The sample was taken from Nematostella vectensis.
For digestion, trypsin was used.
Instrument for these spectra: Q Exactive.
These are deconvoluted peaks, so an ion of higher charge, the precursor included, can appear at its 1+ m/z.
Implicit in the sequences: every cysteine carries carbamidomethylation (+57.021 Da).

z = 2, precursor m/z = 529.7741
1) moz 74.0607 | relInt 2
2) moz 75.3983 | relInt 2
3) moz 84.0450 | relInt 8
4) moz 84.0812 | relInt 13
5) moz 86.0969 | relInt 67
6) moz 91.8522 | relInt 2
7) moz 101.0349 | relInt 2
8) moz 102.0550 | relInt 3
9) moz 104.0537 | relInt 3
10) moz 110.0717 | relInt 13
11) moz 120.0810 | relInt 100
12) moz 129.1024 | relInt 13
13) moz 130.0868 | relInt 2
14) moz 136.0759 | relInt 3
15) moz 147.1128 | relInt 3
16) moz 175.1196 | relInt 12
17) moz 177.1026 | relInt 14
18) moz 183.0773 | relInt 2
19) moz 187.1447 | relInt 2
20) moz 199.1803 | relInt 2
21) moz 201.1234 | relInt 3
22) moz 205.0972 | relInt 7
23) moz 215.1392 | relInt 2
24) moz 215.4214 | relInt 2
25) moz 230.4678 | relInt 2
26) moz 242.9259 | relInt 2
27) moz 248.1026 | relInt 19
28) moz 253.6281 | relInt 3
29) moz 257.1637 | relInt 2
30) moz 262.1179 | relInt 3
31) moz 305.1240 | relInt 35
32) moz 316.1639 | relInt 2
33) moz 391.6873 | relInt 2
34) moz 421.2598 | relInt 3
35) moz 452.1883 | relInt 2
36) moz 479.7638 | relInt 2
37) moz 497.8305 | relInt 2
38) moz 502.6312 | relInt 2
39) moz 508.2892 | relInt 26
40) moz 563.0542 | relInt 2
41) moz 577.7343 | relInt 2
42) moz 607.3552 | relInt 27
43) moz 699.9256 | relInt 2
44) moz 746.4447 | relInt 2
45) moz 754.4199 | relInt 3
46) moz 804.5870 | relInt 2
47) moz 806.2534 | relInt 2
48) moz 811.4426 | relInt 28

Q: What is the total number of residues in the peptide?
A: 9 residues.

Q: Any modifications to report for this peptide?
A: Yes, the peptide is modified: carbamylation on the N-terminus.

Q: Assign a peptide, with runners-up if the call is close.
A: [Carbamyl]-GFGFVSFVR
Chance of being right: 0.90

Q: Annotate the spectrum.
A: 120.0810 is immonium F, 305.1240 is b3+, 811.4426 is y7+, 607.3552 is y5+, 508.2892 is y4+, 248.1026 is b2+, 177.1026 is internal FG-CO, 175.1196 is y1+, 205.0972 is internal FG, 754.4199 is y6+, 421.2598 is y3+, 257.1637 is y2-NH3+, 452.1883 is b4+, 101.0349 is b1+, 479.7638 is y8++

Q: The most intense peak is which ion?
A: m/z 120.0810 = immonium F; the immonium ion of phenylalanine.

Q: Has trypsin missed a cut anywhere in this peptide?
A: No missed cleavages.